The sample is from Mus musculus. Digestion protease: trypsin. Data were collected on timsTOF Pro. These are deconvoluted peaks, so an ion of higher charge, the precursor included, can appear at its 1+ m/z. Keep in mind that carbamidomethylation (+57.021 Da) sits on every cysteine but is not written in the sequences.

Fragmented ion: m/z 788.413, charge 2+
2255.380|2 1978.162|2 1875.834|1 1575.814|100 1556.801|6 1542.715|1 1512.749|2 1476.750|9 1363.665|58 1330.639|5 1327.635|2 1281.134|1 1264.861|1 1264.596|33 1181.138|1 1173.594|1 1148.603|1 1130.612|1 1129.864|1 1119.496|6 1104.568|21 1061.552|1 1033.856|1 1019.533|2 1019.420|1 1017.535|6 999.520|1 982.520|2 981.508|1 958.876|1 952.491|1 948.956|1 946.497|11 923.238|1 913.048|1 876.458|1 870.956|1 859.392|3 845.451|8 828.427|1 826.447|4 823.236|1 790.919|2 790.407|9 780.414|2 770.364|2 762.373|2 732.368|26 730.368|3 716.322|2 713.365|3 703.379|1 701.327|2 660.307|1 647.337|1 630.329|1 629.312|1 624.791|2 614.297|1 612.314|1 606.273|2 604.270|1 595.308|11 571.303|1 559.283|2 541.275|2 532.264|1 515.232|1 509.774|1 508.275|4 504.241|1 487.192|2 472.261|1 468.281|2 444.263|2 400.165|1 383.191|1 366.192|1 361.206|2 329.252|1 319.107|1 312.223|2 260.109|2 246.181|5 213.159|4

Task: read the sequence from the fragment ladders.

Precursor m/z 788.413 at 2+ works out to 1574.811 Da neutral mass.

Reading the y ions from the C-terminus, with water plus a proton (19.018) as the start:
y2 246.181: +227.163 = a gap that may be K + V (this step gives no order)
y3 361.206: +115.025 = D
y4 508.275: +147.069 = F
y5 595.308: +87.033 = S
y6 732.368: +137.060 = H
y7 845.451: +113.083 = L/I
y8 946.497: +101.046 = T
y9 1017.535: +71.038 = A
y10 1104.568: +87.033 = S
y11 1264.596: +160.028 = C(+57.02)
y12 1363.665: +99.069 = V
y13 1476.750: +113.085 = L/I
MH+ exceeds the last y ion by 99.07, corresponding to V

b ions read from the N-terminal end; the starting point is a proton (1.007):
b2 213.159: +212.152 = a gap that may be L/I + V (this step gives no order)
b3 312.223: +99.064 = V
b4 472.261: +160.038 = C(+57.02)
b5 559.283: +87.022 = S
b6 630.329: +71.046 = A
b? 981.508: +351.179 = residues not identified by this step
b? 1330.639: +349.131 = a gap that may be W + Y (this step gives no order)
Remaining mass between the last b ion and MH+ - H2O: 227.17 = a gap that may be K + V (this step gives no order)

Partial sequence: VLVCSATLHSFD{227.163}. Read L as L or I.

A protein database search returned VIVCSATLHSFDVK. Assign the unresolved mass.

Gap 227.163 -> VK (227.163)
Peptide mass: 1574.813 Da (calculated).

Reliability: 0.99
Peak identities:
b2	213.159
y2	246.181
b3	312.223
int. CSA	319.107
y3	361.206
a4	444.263
b4	472.261
int. HSFD	487.192
y4	508.275
b5-H2O	541.275
b5	559.283
y5	595.308
b6-H2O	612.314
b6	630.329
b7-H2O	713.365
y13-NH3^2+	730.368
y6	732.368
b8-H2O	826.447
y7-NH3	828.427
y7	845.451
y8	946.497
b9	981.508
b9 isotope	982.520
y9-H2O	999.520
y9	1017.535
y10	1104.568
y11	1264.596
b12	1330.639
y12	1363.665
y13	1476.750
parent	1575.814